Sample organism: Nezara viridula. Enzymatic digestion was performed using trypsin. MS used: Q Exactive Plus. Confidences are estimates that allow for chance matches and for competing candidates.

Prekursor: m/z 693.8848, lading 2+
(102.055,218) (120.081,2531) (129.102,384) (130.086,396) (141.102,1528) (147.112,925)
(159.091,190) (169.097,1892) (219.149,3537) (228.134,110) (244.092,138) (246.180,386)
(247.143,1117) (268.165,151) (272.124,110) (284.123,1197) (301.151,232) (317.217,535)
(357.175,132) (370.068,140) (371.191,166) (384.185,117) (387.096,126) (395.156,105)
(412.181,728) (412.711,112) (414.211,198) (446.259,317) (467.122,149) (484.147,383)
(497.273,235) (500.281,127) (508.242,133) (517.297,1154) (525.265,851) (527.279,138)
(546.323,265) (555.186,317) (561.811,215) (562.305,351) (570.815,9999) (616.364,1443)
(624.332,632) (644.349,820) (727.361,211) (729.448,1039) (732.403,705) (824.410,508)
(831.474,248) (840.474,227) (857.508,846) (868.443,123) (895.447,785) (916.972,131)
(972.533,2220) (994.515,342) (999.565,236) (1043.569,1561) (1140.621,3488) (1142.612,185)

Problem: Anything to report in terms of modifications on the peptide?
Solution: No modification to report.

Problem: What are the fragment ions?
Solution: 102.055 imm E; 120.081 imm F; 129.102 y1-18; 130.086 y1-17; 141.102 int. PA-28; 147.112 y1; 169.097 int. PA; 219.149 a2; 244.092 int. DQ; 246.180 y2; 247.143 b2; 272.124 int. AEA; 284.123 int. PAD; 317.217 y3; 357.175 int. DQL; 371.191 int. VAEA; 412.181 int. PADQ; 446.259 y4; 517.297 y5; 525.265 int. PADQL; 561.811 y11-18^2; 562.305 y11-17^2; 570.815 y11^2; 616.364 y6; 624.332 int. PADQLV; 644.349 y12^2; 729.448 y7; 840.474 y8-17; 857.508 y8; 972.533 y9; 1043.569 y10; 1140.621 y11

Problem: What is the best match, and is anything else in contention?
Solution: VFPADQLVAEAVK
Probability: 0.99